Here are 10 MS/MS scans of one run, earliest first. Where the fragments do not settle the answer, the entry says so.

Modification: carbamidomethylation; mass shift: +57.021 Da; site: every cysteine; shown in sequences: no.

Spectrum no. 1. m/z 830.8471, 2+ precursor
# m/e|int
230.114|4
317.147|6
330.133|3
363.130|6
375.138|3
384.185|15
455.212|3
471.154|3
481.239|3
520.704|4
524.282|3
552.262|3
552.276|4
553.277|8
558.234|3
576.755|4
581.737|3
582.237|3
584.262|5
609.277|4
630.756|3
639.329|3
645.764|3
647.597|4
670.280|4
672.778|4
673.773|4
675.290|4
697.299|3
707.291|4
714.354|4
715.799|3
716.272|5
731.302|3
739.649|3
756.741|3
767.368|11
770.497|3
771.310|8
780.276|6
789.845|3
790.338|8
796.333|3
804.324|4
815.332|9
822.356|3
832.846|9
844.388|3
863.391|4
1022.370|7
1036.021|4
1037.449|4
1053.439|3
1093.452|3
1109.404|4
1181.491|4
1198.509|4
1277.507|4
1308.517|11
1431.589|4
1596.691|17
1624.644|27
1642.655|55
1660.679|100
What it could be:
  TGAPHCPGDEDETFK [0.60]
  other [0.40]
Marked peaks: y9 (1037.449), y12 (1431.589), b3 (230.114), y12-H2O++ (707.291), y14-H2O++ (771.310)

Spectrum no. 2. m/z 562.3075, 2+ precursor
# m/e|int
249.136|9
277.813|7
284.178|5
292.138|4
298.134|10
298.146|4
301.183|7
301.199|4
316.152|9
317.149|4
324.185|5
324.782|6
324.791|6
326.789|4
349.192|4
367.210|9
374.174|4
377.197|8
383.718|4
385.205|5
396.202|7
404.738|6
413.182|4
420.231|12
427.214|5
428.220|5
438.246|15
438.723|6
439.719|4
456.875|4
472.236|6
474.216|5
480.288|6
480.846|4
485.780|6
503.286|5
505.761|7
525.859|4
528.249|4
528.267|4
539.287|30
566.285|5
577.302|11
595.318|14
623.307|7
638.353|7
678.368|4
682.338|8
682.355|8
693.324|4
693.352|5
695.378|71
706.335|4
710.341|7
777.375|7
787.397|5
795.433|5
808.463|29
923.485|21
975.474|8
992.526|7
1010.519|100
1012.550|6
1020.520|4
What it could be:
  ISDLGVTHPGK [0.99]
Marked peaks: y3 (301.183), y4 (438.246), y5 (539.287), y6 (638.353), y7 (695.378), y8 (808.463), y8++ (404.738), y9 (923.485), y10 (1010.519), y10++ (505.761), b3 (316.152), y4-H2O (420.231), y10-H2O (992.526), b3-H2O (298.134), int HPG (292.138), int DLGV (385.205)

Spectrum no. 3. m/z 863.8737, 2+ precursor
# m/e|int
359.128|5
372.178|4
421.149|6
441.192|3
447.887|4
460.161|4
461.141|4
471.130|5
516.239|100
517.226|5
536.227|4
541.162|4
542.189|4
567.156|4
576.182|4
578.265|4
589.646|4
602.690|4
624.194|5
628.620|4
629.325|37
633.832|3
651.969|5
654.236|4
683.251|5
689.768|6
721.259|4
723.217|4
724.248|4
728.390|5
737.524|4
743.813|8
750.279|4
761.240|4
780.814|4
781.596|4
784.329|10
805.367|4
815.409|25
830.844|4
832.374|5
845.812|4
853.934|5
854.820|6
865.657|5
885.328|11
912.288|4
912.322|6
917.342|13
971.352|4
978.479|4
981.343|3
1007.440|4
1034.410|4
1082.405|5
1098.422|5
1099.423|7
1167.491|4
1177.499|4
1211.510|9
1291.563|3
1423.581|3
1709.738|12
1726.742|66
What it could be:
  LEEDDM(ox)YSVLPEDR [0.90]
Marked peaks: y4 (516.239), y5 (629.325), y6 (728.390), y8 (978.479), b3 (372.178), b7 (912.322), b9 (1098.422), b10 (1211.510), b8-H2O (981.343), prec (1726.742), b9 isotope (1099.423)

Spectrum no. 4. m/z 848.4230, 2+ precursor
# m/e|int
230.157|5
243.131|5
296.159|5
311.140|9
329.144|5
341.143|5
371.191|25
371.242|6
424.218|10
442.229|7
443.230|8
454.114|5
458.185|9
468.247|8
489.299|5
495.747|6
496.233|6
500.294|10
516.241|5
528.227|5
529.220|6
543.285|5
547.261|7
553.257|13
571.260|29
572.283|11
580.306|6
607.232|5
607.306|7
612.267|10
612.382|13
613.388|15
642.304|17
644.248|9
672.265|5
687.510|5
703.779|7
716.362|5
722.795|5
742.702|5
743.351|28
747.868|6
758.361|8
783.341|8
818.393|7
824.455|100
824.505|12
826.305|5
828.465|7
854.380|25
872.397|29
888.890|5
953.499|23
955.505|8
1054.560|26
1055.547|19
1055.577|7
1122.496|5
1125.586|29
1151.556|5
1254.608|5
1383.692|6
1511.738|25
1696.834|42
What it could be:
  ALEGAEATEPDLQVPR [0.99]
Marked peaks: y3 (371.242), y5 (612.382), y7 (824.455), y8 (953.499), y9 (1054.560), y10 (1125.586), y11 (1254.608), y14 (1511.738), b4 (371.191), b5 (442.229), b7 (642.304), b8 (743.351), b9 (872.397), y8-H2O++ (468.247), y14-NH3++ (747.868), b3-H2O (296.159), b5-H2O (424.218), b6-H2O (553.257), b9-H2O (854.380), int LE (243.131), int GAEA (329.144)

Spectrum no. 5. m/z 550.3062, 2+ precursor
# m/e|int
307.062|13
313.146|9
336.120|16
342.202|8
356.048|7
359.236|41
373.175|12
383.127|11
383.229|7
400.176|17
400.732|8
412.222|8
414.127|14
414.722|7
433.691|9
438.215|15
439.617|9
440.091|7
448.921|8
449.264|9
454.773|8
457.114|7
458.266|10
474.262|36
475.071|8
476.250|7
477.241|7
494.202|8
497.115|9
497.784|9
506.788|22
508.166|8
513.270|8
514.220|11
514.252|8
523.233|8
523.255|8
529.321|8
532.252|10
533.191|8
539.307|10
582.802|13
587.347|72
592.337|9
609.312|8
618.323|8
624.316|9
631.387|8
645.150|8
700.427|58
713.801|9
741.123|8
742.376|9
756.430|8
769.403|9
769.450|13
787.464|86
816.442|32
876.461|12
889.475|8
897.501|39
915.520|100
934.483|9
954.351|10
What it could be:
  SPQSLLDLAR [0.99]
Marked peaks: y3 (359.236), y4 (474.262), y5 (587.347), y6 (700.427), y7 (787.464), y8 (915.520), y8++ (458.266), y9++ (506.788), b3 (313.146), b4 (400.176), b5 (513.270), y6-NH3++ (342.202), y7-H2O (769.450), y8-H2O (897.501), y8-H2O++ (449.264), y9-H2O++ (497.784), b6-NH3 (609.312)

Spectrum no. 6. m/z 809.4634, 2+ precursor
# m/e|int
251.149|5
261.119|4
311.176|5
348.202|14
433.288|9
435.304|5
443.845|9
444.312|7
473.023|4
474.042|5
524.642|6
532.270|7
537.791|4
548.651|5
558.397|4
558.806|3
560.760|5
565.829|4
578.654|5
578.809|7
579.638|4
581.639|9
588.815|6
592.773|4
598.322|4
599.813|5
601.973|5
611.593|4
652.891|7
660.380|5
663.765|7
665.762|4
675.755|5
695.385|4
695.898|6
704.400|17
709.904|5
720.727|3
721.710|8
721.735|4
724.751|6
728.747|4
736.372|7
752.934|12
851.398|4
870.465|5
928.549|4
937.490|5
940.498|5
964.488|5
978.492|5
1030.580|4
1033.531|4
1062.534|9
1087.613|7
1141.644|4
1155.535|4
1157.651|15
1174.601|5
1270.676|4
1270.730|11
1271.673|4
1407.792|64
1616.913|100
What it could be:
  LPHLAGTEQNLLLAK [0.90]
Marked peaks: y4 (444.312), y8 (928.549), y11 (1157.651), y12 (1270.730), y13 (1407.792), y13++ (704.400), y14++ (752.934), b3 (348.202), b11 (1174.601), y13-H2O++ (695.385), y13-NH3++ (695.898), b11-H2O++ (578.809), b12-NH3 (1270.676), b12-NH3 isotope (1271.673)

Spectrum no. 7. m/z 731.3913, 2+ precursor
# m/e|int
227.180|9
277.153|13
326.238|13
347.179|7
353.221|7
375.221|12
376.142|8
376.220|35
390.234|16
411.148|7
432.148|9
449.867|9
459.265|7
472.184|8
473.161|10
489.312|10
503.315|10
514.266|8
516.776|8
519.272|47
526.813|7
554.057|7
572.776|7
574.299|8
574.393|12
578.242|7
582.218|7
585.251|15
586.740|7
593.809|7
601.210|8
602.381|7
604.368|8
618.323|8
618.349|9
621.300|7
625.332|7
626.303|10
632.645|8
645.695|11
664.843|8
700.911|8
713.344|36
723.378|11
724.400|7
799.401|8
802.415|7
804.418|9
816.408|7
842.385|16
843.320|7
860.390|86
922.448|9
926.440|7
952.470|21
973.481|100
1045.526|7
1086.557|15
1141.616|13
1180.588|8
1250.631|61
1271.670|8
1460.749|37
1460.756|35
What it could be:
  VLYLLEPDSGDIK [0.90]
Marked peaks: y3 (375.221), y5 (519.272), y8 (860.390), y9 (973.481), y10 (1086.557), b3 (376.220), b5 (602.381), y7-H2O (713.344), y8-H2O (842.385), a5 (574.393), int LYL (390.234), int LYLL (503.315)

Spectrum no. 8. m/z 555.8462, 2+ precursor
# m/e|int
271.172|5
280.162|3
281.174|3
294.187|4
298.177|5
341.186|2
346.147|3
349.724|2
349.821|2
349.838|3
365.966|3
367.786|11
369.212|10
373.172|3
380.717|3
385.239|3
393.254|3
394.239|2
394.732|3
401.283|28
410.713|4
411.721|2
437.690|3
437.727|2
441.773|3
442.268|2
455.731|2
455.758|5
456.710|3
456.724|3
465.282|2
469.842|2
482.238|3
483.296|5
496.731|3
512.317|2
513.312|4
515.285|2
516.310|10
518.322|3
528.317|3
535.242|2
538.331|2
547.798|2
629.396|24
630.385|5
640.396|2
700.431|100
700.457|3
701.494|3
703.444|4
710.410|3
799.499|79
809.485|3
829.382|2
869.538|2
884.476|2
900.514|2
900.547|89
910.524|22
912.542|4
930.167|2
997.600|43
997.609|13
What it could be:
  LPTVALDLLR [0.99]
Marked peaks: y3 (401.283), y4 (516.310), y5 (629.396), y6 (700.431), y7 (799.499), y8 (900.547), y9 (997.600), b7 (710.410), y2-NH3 (271.172), y8-H2O++ (441.773), y8-NH3++ (442.268), int PTV-H2O (280.162), int PTV (298.177), int PTVA (369.212)

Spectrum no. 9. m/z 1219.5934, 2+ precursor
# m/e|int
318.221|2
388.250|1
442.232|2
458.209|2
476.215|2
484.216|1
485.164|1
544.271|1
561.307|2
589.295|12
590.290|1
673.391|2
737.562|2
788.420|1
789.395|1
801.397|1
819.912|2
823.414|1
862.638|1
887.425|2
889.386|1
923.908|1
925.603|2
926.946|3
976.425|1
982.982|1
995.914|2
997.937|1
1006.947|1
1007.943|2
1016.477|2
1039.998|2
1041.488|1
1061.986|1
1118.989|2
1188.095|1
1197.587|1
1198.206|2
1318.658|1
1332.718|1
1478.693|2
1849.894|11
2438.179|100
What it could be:
  FGGVDIPNSPFTVM(ox)ATDGEVAAVK [0.90]
Marked peaks: y4 (388.250), y7 (673.391), y8 (788.420), y16++ (819.912), y18 (1849.894), b5 (476.215), b6 (589.295), b9 (887.425), b14 (1478.693), b5-H2O (458.209), prec (2438.179)

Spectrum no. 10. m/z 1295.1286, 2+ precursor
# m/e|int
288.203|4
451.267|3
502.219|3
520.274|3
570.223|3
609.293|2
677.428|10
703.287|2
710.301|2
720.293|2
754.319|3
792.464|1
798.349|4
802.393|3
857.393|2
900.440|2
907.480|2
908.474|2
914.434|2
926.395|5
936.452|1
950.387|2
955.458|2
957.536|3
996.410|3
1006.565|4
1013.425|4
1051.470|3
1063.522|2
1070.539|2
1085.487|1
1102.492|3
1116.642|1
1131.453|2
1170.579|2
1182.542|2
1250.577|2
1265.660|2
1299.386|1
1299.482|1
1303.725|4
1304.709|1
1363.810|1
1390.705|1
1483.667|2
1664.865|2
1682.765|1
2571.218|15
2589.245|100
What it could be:
  YSLTM(ox)WQSASDPVTVDDLLYIR [0.90]
Marked peaks: y2 (288.203), y3 (451.267), y5 (677.428), y6 (792.464), y7 (907.480), y8 (1006.565), y11 (1303.725), b6 (798.349), b7 (926.395), b8 (1013.425), b15 (1682.765), b8-NH3 (996.410), prec (2589.245)

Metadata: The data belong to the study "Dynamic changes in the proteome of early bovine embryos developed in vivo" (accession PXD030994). The sample analysed here came from Bos taurus. The study follows proteome changes across preimplantation development of bovine embryos produced in vivo in superovulated, inseminated donor cows. Pools of embryos at successive stages (8-12 cell, morula, compact morula, blastocyst in these runs) were compared by label-free spectral counting, with pairwise comparisons between consecutive stages. Sample conditions: strain: Holstein (donor dams); material: pooled embryos; setting: developed in vivo; time: blastocyst. Protein cleavage by trypsin. MS/MS acquired on timsTOF Pro.